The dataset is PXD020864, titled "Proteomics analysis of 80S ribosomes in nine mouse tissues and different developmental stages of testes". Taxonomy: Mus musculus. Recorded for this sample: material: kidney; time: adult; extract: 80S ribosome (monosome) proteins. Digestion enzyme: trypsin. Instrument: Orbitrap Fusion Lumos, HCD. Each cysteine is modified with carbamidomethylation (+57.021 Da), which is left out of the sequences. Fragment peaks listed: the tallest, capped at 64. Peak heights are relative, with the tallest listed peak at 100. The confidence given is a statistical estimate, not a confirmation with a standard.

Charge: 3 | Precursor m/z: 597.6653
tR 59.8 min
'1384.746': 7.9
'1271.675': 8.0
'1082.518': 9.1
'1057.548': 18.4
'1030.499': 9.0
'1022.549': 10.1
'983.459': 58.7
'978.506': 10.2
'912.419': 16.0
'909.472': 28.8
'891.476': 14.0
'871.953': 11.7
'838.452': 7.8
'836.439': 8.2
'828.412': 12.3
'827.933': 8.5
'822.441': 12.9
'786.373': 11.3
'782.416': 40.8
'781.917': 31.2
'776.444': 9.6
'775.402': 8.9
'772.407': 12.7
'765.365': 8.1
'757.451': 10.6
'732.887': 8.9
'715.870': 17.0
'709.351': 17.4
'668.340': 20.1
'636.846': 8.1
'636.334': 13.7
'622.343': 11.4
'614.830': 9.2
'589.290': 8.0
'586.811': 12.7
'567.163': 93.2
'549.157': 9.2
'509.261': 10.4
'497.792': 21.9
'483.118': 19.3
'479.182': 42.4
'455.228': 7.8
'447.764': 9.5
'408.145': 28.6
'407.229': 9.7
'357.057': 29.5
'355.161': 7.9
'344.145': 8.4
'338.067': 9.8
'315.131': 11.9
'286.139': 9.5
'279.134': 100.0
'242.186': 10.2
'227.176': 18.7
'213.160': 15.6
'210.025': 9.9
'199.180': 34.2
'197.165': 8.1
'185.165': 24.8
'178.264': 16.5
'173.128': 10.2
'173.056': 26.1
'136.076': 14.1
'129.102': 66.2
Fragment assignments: 279.134 (y_2) | 407.229 (y_3) | 668.340 (y_11++) | 775.402 (y_13++) | 242.186 (b_2) | 757.451 (b_7) | 447.764 (b_8++) | 586.811 (b_10++) | 1271.675 (b_11) | 636.334 (b_11++) | 1384.746 (b_12) | 509.261 (y_8-NH3++) | 136.076 (imm. Y)
Sequence: KLLTPGFHYDVLKPY
How sure: high, 99%
Next best: nothing close
PTMs: none
Elemental formula: C88H131N19O21
Precursor error: -1.5 ppm
Share of listed intensity explained: 20%
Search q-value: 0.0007
Protein match: Cytochrome P450 4B1 (Cyp4b1, Q64462)
Residues: 139-153
Specificity: one end was not made by the enzyme